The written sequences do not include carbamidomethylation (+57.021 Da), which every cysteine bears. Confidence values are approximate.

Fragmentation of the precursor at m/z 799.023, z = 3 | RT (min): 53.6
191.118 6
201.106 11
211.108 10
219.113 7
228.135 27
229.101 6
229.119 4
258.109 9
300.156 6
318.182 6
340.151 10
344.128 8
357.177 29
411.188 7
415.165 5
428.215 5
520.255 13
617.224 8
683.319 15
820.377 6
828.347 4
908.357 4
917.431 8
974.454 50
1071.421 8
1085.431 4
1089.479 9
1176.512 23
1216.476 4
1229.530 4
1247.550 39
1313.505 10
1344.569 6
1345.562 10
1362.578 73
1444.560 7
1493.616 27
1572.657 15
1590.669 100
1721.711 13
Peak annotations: 191.118 [internal AF-CO], 201.106 [internal MP-CO], 211.108 [b2-NH3], 219.113 [internal AF], 228.135 [b2], 229.101 [internal MP], 229.119 [internal EV], 258.109 [internal QE], 300.156 [internal EVA], 318.182 [internal VAF], 340.151 [b3-NH3], 344.128 [internal PMN(deam)], 357.177 [b3], 415.165 [internal PMN(deam)A], 428.215 [internal QEVA], 520.255 [y5], 617.224 [internal PMN(deam)ASD], 683.319 [y6], 820.377 [y7], 917.431 [y8], 974.454 [y9], 1089.479 [y10], 1176.512 [y11], 1229.530 [y12-H2O], 1247.550 [y12], 1344.569 [y13-H2O], 1345.562 [y13-NH3], 1362.578 [y13], 1493.616 [y14], 1572.657 [y15-H2O], 1590.669 [y15], 1721.711 [y16]
Potential peptides:
* VQEVAFMPMN(deam)ASDGPHYGANMK - 0.98
Modified residues: deamidation on N10 | Formula: C103H155N27O33S3 | Calculated mass: 2394.0443 Da | Backbone bonds with an ion: 14 of 21 | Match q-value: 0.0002 | From protein: 34 kDa membrane antigen (tpd, A0A0B7H054) | Location: 133-154 | Measured neutral mass: 2394.047 Da

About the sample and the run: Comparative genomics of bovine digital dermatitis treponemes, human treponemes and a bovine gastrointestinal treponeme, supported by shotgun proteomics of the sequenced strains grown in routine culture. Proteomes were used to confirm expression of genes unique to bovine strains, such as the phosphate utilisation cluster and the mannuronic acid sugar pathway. Sample details: organism: Treponema phagedenis; material: cell pellet. The peptides result from digestion with trypsin. Instrument for these spectra: Q Exactive.